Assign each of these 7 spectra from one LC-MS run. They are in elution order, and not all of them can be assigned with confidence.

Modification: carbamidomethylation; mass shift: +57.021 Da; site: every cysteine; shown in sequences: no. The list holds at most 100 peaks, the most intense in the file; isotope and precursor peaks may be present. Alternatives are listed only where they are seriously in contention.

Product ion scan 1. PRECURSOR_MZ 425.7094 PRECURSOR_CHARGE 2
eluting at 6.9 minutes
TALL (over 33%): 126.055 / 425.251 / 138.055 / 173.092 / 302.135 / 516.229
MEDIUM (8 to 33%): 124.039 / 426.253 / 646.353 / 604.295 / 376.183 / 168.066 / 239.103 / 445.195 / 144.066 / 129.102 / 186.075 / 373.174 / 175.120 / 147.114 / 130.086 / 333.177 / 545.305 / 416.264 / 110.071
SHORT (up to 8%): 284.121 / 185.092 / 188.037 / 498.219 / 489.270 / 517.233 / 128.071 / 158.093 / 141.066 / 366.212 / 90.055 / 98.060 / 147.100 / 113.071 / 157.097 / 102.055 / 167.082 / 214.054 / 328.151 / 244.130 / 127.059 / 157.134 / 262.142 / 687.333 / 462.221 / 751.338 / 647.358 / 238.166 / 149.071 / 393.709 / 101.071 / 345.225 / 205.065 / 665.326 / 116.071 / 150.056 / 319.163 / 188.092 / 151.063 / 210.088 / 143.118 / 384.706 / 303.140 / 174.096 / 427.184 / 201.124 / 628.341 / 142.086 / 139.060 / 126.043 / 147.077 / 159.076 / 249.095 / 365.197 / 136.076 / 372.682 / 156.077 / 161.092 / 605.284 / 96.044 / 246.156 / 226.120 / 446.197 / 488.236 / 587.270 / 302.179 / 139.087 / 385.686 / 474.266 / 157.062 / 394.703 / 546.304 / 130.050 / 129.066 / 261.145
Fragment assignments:
immonium E 102.055
b2-CH4SO 141.066
y1-NH3 158.093
y1 175.120
b2 205.065
y2 246.156
y3 345.225
p-CH4SO(2+) 393.709
y4 416.264
y5 545.305
y5 iso1 546.304
y6-H2O 628.341
y6 646.353
y6 iso1 647.358
Assignment: GM(+15.99)TEAVAR - 0.90
Likely interfering peptide: TM(+15.99)DIGGDK (2+), giving y1 147.114, y2 262.142, y3 319.163, y4 376.183, y5 489.270, y6 604.295

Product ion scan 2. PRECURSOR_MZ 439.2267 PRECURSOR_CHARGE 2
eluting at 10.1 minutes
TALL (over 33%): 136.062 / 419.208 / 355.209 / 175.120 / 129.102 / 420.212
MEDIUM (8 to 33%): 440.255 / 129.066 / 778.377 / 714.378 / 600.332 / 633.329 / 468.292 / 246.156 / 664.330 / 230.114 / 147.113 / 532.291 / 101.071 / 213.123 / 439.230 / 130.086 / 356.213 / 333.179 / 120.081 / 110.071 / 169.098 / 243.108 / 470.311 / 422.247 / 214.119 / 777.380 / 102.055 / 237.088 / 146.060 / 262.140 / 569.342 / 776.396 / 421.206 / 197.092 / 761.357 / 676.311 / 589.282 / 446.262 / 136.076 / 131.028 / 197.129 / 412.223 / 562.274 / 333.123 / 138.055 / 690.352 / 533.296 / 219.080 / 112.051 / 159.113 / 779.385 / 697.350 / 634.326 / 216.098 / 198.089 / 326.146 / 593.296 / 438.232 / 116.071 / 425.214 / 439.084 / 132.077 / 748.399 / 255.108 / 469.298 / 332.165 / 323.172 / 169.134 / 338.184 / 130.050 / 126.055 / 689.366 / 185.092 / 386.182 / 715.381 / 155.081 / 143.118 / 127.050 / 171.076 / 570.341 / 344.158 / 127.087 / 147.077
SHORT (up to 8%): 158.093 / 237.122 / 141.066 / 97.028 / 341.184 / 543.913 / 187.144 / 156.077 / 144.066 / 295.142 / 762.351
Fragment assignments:
y1-H2O 129.102
y1-NH3 130.086
y1 147.113
b2-NH3 197.092
b2 214.119
y2 262.140
y3 333.179
y4 446.262
y5 593.296
y6-CH4SO 600.332
y6 664.330
y7-CH4SO 714.378
y7-CH4SO iso1 715.381
y7-NH3 761.357
y7 778.377
y7 iso1 779.385
Assignment: VNAM(+15.99)LADK - 0.90

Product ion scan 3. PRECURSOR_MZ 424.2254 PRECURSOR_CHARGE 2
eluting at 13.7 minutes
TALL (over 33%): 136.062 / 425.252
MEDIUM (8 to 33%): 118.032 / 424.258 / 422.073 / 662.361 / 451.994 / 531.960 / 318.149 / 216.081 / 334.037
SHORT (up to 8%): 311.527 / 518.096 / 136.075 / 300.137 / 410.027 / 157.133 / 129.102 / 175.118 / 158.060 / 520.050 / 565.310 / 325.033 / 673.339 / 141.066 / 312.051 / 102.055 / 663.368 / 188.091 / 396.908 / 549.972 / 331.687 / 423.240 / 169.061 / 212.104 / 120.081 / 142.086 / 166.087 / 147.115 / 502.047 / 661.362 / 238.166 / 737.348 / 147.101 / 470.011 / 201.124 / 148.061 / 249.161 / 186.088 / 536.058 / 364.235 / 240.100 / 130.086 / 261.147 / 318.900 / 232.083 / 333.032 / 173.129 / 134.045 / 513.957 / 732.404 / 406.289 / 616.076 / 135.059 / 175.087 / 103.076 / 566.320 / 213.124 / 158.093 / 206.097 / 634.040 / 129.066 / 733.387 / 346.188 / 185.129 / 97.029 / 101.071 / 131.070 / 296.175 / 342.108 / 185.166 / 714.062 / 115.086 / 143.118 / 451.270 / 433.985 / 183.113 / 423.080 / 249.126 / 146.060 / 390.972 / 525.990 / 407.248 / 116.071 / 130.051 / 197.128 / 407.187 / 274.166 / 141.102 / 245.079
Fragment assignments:
immonium Y 136.075
a2 158.093
b2-NH3 169.061
y1 175.118
b2 186.088
y5(2+) 331.687
y3 451.270
y4 565.310
y5 662.361
y5 iso1 663.368
b6 673.339
Assignment: ANPNYLR - 0.90

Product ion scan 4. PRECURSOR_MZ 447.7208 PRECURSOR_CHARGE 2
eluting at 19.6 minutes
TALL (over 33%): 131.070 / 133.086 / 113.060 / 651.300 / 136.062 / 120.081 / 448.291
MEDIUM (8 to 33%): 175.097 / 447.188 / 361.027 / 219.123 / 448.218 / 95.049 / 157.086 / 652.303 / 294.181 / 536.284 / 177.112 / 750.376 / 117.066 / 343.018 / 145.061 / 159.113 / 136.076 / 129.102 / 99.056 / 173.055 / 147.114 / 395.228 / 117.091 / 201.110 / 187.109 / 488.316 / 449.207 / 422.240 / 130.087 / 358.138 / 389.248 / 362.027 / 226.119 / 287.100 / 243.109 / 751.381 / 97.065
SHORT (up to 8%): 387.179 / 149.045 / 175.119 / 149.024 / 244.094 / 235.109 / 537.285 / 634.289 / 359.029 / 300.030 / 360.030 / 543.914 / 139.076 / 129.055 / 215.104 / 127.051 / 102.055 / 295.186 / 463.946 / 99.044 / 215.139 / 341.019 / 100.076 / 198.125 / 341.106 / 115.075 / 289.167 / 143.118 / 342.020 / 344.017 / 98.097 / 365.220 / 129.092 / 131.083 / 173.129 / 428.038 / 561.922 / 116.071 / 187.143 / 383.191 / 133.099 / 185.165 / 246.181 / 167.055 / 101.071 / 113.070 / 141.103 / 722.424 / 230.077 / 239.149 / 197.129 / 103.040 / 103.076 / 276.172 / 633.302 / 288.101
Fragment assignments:
a2 117.066
immonium F 120.081
b2-H2O 127.051
y1-H2O 129.102
y1-NH3 130.087
b2 145.061
y1 147.114
b3-H2O 226.119
internal NGA 243.109
y2-H2O 276.172
internal DNG 287.100
internal DNG iso1 288.101
y2 294.181
y2 iso1 295.186
internal DNGA 358.138
y3 365.220
y4 422.240
y5 536.284
y5 iso1 537.285
y6-H2O 633.302
y6-NH3 634.289
y6 651.300
y6 iso1 652.303
y7 750.376
y7 iso1 751.381
Assignment: GSVDNGAFK - 0.99
Likely interfering peptide: DGAYVTLR (2+), giving b2 173.055, y1 175.119, b3 244.094, y3 389.248, y4 488.316, y6 722.424

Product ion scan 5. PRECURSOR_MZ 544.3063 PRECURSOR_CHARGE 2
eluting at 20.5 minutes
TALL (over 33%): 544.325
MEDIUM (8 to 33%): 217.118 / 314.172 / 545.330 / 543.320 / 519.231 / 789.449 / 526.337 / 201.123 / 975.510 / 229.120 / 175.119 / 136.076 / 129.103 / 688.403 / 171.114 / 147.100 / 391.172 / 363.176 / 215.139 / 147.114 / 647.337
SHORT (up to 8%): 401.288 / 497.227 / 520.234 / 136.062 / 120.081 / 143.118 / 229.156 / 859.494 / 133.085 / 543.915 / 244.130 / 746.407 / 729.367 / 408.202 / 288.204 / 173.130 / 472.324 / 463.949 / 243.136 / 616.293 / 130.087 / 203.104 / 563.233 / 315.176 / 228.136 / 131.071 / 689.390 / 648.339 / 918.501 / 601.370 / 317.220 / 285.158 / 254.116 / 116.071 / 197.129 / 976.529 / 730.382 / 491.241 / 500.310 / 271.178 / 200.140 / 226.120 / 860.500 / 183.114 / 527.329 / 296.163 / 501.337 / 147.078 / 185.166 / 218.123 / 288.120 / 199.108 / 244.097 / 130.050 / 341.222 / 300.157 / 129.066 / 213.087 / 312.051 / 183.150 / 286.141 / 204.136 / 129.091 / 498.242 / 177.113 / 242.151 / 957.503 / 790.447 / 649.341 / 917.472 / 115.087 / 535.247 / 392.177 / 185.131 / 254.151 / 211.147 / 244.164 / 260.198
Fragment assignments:
y1-H2O 129.103
y1-NH3 130.087
y1 147.114
a2 201.123
b2 229.120
y2 260.198
y3 317.220
y6 647.337
y6 iso1 648.339
y6 iso2 649.341
y7 746.407
y8 859.494
y8 iso1 860.500
Assignment: VELVTNDGLK - 0.90
Likely interfering peptide: LGETSEAILR (2+), giving b2 171.114, y1 175.119, y2 288.204, b3 300.157, y3 401.288, y4 472.324, y5 601.370, y6 688.403, y7 789.449, y8 918.501, y9 975.510

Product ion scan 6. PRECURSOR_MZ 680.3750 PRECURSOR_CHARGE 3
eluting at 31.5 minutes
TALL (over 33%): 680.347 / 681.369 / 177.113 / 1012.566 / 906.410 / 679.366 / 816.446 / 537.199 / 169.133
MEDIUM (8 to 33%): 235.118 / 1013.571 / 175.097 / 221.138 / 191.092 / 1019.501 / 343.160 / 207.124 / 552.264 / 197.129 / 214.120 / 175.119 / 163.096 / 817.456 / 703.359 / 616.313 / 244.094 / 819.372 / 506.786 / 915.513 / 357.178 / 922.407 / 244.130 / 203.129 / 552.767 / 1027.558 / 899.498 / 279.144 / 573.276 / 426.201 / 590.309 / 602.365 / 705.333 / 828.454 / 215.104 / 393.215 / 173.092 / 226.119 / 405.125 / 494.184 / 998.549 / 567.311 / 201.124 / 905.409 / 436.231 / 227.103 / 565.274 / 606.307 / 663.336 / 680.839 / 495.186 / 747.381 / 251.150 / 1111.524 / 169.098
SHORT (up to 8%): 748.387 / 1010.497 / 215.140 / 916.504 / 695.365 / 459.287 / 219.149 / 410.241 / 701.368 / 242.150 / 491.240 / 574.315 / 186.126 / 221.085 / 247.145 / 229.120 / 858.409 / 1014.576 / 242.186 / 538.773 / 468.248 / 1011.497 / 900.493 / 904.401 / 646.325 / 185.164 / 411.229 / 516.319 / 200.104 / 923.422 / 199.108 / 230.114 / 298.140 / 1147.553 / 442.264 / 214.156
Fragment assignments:
a2 186.126
y2-NH3 201.124
b2 214.120
b4-H2O(2+) 219.149
internal PEA 298.140
internal DQL 357.178
internal PEAQ 426.201
y4-NH3 442.264
y4 459.287
y9(2+) 506.786
y5 574.315
b5 602.365
y6 703.359
y7 816.446
y7 iso1 817.456
b7 828.454
b8 899.498
y8 915.513
y9 1012.566
y9 iso1 1013.571
y9 iso2 1014.576
b9 1027.558
Assignment: VNLKFPEAQPVLEDQLAK - 0.90
Likely interfering peptide: VDQLSNDVNAMR (2+), giving y1 175.119, b2 215.104, b3 343.160, y4 491.240, y5 590.309, y6 705.333, y7 819.372, y8 906.410, y10 1147.553

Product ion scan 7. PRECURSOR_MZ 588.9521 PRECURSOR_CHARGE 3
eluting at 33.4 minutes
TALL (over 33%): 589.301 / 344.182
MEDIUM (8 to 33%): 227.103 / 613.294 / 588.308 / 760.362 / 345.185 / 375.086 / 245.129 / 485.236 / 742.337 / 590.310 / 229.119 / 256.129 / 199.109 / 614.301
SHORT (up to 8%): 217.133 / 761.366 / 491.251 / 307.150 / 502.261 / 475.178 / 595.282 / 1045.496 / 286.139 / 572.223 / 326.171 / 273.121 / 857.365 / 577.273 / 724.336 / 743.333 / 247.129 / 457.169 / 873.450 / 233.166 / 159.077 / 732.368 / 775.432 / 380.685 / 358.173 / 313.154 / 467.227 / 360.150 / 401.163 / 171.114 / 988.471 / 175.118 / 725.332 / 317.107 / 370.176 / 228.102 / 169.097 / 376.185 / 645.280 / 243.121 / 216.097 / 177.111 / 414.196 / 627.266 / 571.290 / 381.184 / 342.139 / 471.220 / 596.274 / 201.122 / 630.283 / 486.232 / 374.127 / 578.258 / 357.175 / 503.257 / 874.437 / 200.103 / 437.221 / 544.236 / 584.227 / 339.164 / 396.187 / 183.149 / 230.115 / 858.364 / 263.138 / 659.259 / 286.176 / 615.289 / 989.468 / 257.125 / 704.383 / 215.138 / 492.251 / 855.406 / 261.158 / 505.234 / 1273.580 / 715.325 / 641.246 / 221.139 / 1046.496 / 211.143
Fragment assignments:
y1 175.118
b2 201.122
y8(2+) 503.257
b6-H2O 613.294
b6-H2O iso1 614.301
a7 732.368
b7-H2O 742.337
b7-H2O iso1 743.333
b7 760.362
b7 iso1 761.366
b8 873.450
y8-NH3 988.471
y8-NH3 iso1 989.468
Assignment: LSGFEPELMANLCQR - 0.80

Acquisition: The proteins had been digested by trypsin. Which instrument and fragmentation? Orbitrap Exploris 240 and HCD.